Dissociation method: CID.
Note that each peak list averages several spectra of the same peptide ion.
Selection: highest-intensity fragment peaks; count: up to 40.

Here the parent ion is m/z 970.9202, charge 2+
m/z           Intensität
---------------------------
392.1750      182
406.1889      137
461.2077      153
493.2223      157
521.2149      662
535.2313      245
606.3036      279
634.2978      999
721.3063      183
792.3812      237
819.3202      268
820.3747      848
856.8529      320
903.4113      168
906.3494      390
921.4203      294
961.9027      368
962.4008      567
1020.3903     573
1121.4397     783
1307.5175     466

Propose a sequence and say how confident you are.
VEYELWTNSNDEC[Carbamidomethyl]GPK (confidence 99%)

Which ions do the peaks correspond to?
461.21 = y4, 819.32 = y7, 906.35 = y8, 1020.39 = y9, 1121.44 = y10, 1307.52 = y11, 856.85 = y14²⁺, 392.18 = b3, 521.21 = b4, 634.30 = b5, 820.37 = b6, 921.42 = b7, 903.41 = b7-H2O, 493.22 = a4, 606.30 = a5, 792.38 = a6, 961.90 = p-H2O²⁺, 962.40 = p-NH3²⁺, 406.19 = YEL internal, 535.23 = EYEL internal

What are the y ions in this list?
y4, y7, y8, y9, y10, y11 and y14.

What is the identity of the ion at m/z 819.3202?
m/z 819.3202, ion y7, the last 7 residues (NDECGPK), charge 1+.

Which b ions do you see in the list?
b3, b4, b5, b6 and b7.